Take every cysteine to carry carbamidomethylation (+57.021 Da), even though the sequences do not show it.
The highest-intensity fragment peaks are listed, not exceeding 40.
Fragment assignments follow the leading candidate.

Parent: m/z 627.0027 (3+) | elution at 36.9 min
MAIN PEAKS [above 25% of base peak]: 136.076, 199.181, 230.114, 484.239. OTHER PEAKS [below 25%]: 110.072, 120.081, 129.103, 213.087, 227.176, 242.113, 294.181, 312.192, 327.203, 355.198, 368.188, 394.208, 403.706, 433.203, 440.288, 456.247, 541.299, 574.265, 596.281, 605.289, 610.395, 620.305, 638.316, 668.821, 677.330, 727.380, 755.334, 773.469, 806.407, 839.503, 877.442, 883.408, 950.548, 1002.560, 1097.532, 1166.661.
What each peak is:
- 230.114: y2 +PN
- 541.299: y5 +PLT
- 839.503: y8 +GLK
- 1002.560: y9 +Y
- 242.113: b3 +PSG
- 355.198: b4 +L
- 484.239: b5 +E
- 638.316: b7 +PG
- 806.407: b9 +PA
- 877.442: b10 +A
- 1097.532: b12 +YG
- 213.087: y2-NH3
- 620.305: b7-H2O
- 327.203: a4
- 456.247: a5
- 294.181: internal PLT-H2O
- 312.192: internal PLT
- 394.208: internal PGPAA
- 440.288: internal KPLT
- 136.076: imm. Y
Match: PSGLEPGPAAYGLKPLTPN
Assignment confidence: 0.99
Mods: none
Formula: C86H135N21O26
Precursor error: -1.3 ppm
Share of listed intensity explained: 58%
Neutral mass: 1877.986 Da
Order taken from the database: P1-G3, P6-G7, P8-A9, L13-K14, P15-T17, P18-N19

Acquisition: Source species: Homo sapiens. Fragmentation by HCD.